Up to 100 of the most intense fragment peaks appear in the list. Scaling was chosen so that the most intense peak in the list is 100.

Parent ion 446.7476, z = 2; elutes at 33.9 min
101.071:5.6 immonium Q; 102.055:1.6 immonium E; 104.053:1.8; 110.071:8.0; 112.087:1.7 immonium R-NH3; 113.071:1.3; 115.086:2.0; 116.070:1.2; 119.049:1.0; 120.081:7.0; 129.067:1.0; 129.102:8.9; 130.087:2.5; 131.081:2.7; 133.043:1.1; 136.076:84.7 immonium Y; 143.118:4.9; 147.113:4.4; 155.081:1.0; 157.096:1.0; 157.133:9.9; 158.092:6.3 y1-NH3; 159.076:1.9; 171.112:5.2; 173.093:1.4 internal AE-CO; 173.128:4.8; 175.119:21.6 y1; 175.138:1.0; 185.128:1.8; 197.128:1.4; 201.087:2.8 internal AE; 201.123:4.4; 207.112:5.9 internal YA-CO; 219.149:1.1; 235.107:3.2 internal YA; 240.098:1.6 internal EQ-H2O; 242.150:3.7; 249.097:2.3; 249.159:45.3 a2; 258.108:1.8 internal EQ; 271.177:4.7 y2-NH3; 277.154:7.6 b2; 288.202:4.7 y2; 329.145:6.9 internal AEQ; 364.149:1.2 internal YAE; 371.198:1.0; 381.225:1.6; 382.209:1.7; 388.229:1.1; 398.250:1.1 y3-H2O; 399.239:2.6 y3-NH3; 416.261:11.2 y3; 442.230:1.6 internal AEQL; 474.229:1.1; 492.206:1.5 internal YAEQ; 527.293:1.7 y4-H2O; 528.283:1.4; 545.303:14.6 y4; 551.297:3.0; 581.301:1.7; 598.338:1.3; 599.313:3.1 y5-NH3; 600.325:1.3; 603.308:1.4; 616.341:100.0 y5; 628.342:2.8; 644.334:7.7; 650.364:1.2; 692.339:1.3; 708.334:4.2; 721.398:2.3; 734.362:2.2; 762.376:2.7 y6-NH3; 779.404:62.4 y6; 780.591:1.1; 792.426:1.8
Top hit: IYAEQLR [99%]
Formula: C40H65N11O12; Monoisotopic mass: 891.4814 Da; Precursor error: -0.9 ppm; Intensity explained: 76%; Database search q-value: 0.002; Protein: Extra-cytoplasmic Solute Receptor (bug, Q1LMH8); Protein positions: 54-60; Organism: Cupriavidus metallidurans; Order not shown by the fragments: none
Further peaks fit a co-eluting peptide: VAAVYGGVR (2+), giving 171.112 = b2, 242.150 = b3, 388.229 = y4, 551.297 = y5, 650.364 = y6, 721.398 = y7

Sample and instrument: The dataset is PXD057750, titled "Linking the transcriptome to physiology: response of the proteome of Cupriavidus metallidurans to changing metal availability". The origin of the sample is Cupriavidus metallidurans CH34. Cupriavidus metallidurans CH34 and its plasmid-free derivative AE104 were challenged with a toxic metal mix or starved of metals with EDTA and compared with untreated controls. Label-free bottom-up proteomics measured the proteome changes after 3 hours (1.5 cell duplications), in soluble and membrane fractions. Conditions of this sample: medium: Tris-buffered mineral salt medium with sodium gluconate. The peptides come from proteins digested with trypsin. Fragmentation by HCD; spectra measured on Orbitrap Exploris 480.